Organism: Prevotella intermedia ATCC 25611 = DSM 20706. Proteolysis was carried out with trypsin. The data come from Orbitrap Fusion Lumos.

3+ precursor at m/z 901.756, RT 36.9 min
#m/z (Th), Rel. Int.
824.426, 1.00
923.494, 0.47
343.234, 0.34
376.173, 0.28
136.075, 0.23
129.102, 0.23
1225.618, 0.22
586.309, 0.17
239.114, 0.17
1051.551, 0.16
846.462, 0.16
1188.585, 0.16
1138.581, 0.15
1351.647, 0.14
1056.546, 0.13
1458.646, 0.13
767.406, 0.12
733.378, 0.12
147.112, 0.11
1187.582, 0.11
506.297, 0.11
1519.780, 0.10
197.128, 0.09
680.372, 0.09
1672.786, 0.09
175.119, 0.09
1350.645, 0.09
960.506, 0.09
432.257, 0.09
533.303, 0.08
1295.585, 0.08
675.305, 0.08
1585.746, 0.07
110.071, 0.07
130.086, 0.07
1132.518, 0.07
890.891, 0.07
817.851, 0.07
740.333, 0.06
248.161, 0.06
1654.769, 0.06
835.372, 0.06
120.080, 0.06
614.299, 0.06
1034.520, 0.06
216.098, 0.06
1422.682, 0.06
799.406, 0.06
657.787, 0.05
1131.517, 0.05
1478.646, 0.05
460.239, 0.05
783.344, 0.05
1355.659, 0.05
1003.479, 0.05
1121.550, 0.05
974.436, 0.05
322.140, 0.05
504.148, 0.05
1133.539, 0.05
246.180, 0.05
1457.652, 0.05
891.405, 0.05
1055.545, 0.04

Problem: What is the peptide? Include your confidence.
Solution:
1. THHPIFINC[Carbamidomethyl]NDESSQVGSFTSGLR (very high, 99%)

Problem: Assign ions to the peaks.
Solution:
mz,ion
110.071,H immonium
120.080,F immonium
175.119,y1
216.098,internal-SQ
239.114,b2
376.173,b3
432.257,y4
504.148,internal-NC[Carbamidomethyl]ND
533.303,y5
586.309,b5
675.305,b11 2+
680.372,y6
733.378,b6
767.406,y7
783.344,b13 2+
817.851,b14-H2O 2+
824.426,y8
846.462,b7
890.891,b15 2+
923.494,y9
960.506,b8
1034.520,y10-NH3
1051.551,y10
1121.550,y11-NH3
1138.581,y11
1225.618,y12
1478.646,b12